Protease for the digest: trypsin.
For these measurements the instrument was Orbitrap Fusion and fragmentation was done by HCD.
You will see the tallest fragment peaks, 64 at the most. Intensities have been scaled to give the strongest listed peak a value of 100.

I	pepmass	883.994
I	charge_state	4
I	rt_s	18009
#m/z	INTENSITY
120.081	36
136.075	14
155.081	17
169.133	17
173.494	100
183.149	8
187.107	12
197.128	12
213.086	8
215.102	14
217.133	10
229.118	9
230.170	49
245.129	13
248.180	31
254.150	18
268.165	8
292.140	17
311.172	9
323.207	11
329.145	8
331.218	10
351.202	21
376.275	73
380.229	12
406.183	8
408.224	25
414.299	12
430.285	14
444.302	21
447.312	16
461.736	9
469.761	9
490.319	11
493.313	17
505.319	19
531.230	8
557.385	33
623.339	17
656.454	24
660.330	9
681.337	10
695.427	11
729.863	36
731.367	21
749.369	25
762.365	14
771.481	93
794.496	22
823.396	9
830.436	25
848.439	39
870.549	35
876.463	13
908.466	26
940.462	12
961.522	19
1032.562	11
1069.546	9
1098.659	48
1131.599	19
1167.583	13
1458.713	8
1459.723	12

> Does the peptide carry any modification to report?
Yes, list a TMT 6/10/11-plex tag on the N-terminus, carbamidomethylation on H20, carbamidomethylation on C27 and a TMT 6/10/11-plex tag on K28.

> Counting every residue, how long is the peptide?
Peptide length = 28 residues.

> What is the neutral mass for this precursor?
3531.947 Da, the result of (m/z minus 1.00728) times 4.

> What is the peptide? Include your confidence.
(+229.16)-TIIVDVLDVPGPVGIPFLPH(+57.02)NLTTDSC(+57.02)K(+229.16) (confidence 90%)

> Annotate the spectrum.
120.081 [imm F], 230.170 [cleaved tag], 254.150 [int(VPG)], 268.165 [int(GIP)], 311.172 [int(GPVG)], 331.218 [b1], 351.202 [int(VPGP)], 376.275 [y1], 406.183 [int(PH(+57.02)N)], 408.224 [int(PGPVG)], 444.302 [b2], 557.385 [b3], 623.339 [y3], 656.454 [b4], 681.337 [y9++], 729.863 [y10++], 771.481 [b5], 870.549 [b6], 908.466 [y13++], 940.462 [y6], 1098.659 [b8], 1167.583 [y8], 1458.713 [y10], 1459.723 [y10 13C]

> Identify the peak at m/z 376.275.
m/z 376.275 is labelled y1, which refers to the last residue (K), charge 1+.